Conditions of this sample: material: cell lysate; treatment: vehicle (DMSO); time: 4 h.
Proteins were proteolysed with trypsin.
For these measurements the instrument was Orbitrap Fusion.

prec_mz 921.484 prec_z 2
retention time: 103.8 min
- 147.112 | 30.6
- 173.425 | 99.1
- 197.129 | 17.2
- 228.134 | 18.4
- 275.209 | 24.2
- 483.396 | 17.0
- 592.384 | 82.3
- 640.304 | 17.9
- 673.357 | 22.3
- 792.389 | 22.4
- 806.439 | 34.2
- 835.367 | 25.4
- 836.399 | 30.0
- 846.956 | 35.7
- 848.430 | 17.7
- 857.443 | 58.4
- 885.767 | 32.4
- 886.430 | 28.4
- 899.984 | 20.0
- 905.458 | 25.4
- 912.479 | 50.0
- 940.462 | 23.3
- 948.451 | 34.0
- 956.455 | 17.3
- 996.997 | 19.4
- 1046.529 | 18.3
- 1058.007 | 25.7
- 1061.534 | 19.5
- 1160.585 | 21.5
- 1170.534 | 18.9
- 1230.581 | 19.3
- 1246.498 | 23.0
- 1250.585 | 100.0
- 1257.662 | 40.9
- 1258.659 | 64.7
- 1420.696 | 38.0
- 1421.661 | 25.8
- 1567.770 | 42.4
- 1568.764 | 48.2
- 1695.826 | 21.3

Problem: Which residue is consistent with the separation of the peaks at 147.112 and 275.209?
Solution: The gap amounts to 128.097; the matching residue is lysine (K) at residue mass 128.095.

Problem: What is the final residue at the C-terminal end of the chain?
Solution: K (lysine).

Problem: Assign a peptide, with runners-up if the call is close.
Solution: TELERYLTEDLGFKK - almost certain

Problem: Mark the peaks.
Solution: 147.11 (y1), 275.21 (y2), 592.38 (y5), 792.39 (b6), 806.44 (y13^2), 848.43 (b14^2), 905.46 (b7), 912.48 (prec-18^2), 1250.59 (b10), 1420.70 (b12), 1567.77 (b13), 1568.76 (b13 isotope), 1695.83 (b14)

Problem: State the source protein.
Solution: D-galactose/methyl-galactoside binding periplasmic protein MglB (ABID13_000051, A0A3E2VFC3, Enterocloster citroniae), residues 89 to 103; the same sequence is also encoded elsewhere (other genes: 1).

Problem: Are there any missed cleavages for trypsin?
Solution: Yes, 2: after R5 and K14.

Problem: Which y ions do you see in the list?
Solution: y1, y2, y5 and y13.

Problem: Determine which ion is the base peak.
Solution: What appears at m/z 1250.585 is b10, namely the first 10 residues (TELERYLTED), charge 1+.